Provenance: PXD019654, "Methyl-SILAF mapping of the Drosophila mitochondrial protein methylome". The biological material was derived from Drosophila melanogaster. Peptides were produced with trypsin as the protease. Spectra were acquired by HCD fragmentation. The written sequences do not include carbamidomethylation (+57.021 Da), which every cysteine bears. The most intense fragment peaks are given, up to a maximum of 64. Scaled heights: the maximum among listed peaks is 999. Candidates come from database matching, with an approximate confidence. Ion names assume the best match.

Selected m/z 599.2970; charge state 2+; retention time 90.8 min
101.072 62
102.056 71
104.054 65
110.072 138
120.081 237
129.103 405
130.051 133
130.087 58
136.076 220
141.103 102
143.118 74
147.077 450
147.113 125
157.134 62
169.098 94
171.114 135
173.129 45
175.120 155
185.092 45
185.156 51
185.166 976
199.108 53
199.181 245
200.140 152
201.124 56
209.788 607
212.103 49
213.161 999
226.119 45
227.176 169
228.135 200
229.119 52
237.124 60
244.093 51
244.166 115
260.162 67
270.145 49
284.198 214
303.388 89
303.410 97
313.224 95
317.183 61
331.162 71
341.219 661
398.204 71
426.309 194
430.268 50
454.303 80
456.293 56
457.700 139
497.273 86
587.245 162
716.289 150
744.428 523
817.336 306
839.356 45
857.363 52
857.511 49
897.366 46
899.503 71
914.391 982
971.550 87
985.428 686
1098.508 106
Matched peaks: imm. Q 101.072; imm. F 120.081; y1-NH3 130.051; internal AP-CO 141.103; y1 147.077; internal AP 169.098; internal PT-CO 171.114; internal SP 185.092; a2 185.166; internal PT 199.108; b2 213.161; internal APT 270.145; b3 284.198; y3 331.162; y6 716.289; y7 817.336; y8-NH3 897.366; y8 914.391; y9 985.428; y10 1098.508
Likeliest peptide: VLAPTEFSPSQ with a sodium ion in place of a proton (+21.982 Da) (unlocalised) (90%)
Precursor neutral mass: 1196.579 Da